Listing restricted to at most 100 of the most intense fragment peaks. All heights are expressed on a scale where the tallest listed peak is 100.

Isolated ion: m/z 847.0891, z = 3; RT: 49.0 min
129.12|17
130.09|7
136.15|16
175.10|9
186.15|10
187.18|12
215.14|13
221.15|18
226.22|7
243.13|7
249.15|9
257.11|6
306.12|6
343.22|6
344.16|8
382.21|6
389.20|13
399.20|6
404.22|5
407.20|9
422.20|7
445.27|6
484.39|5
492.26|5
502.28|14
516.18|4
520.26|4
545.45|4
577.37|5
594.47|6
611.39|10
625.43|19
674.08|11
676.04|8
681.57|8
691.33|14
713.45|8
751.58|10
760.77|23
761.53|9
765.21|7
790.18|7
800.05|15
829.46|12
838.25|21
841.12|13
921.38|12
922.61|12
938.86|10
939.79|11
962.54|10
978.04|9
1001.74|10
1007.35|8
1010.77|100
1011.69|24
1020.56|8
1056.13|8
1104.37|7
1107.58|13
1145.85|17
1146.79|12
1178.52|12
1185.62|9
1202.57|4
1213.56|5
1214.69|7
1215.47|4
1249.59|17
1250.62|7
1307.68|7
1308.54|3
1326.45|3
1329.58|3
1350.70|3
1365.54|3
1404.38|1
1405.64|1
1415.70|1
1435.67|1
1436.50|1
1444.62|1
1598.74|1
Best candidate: TFGTLPPKVPGHEASVDDNPFGTR
Confidence: high
PTMs: none
Theoretical neutral mass: 2538.2503 Da
Bond coverage: 14 of 23
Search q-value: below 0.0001
Measured neutral mass: 2538.245 Da
Order not shown by the fragments: T1-F2, P6-V9, P10-G11, P20-T23
Explained peaks: 175.10 -> y1, 221.15 -> a2, 249.15 -> b2, 306.12 -> b3, 389.20 -> b4-H2O, 407.20 -> b4, 492.26 -> a5, 502.28 -> b5-H2O, 520.26 -> b5, 577.37 -> y5, 681.57 -> b13++, 691.33 -> y6, 751.58 -> y14++ or b15-H2O++, 760.77 -> b15++, 800.05 -> y15++, 921.38 -> y8, 1010.77 -> y19++, 1107.58 -> y10, 1145.85 -> y22++, 1178.52 -> y11, 1214.69 -> b12-H2O, 1307.68 -> y12, 1308.54 -> y12 isotope, 1444.62 -> y13, 1598.74 -> y15

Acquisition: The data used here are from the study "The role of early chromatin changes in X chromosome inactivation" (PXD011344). The sample material stems from Mus musculus. Recorded for this sample: strain: TX1072 female embryonic stem cell line or derived clone; material: embryonic stem cell nuclear extract; extract: anti-FLAG immunoprecipitation, on-bead digest. Proteolytic enzyme: trypsin. Note that the data were acquired on Orbitrap Fusion with HCD fragmentation. Fragment m/z values are accurate only to about 0.5.